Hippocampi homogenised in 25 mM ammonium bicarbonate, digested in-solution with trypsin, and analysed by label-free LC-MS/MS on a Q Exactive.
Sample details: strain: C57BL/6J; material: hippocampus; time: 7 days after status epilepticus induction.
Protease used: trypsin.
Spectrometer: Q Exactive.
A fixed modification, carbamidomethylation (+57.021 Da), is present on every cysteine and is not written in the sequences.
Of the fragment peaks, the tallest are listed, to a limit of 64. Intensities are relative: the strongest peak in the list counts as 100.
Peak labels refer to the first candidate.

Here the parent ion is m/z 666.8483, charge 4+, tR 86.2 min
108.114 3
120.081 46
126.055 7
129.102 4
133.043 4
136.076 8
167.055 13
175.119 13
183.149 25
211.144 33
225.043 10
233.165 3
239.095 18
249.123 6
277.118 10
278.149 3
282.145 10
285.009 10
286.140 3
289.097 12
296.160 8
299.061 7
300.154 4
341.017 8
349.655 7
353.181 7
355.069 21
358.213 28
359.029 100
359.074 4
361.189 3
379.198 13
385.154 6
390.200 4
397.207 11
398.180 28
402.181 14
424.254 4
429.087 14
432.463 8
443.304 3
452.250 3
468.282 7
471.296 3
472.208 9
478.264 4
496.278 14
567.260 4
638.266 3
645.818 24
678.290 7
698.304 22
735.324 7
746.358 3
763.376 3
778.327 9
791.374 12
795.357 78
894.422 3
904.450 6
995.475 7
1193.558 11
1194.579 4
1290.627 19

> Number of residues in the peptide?
Length: 22 residues.

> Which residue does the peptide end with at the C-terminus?
R = arginine.

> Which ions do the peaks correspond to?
[(795.357, "y6"), (120.081, "immonium F"), (398.180, "y6^2"), (358.213, "internal PLF"), (645.818, "y11^2"), (698.304, "y5"), (1290.627, "y11"), (402.181, "internal LCQ"), (496.278, "internal PPTTV"), (175.119, "y1"), (791.374, "b6"), (1193.558, "y10"), (397.207, "internal PPTT"), (277.118, "b2"), (282.145, "internal PTT-H2O"), (472.208, "y3"), (778.327, "y6-NH3"), (296.160, "internal PPT"), (995.475, "y8"), (349.655, "y5^2"), (678.290, "b5"), (904.450, "b7"), (249.123, "a2"), (300.154, "internal PTT"), (390.200, "b3"), (133.043, "immonium C(cam)"), (471.296, "internal LPLF"), (763.376, "a6"), (278.149, "internal PPT-H2O"), (894.422, "y7")]

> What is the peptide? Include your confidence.
FELCQLLPLFLPPTTVPPECHR
ID confidence: high
Alternative assignments: none close

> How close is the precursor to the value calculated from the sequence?
That is an error of +1.4 ppm, since the calculated m/z is 666.8474.

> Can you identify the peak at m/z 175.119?
m/z 175.119 is assigned as y1, that is, the last residue (R), charge 1+.

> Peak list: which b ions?
b2, b3, b5, b6 and b7.

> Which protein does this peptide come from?
Neurochondrin (Ncdn, Q9Z0E0), residues 238 to 259.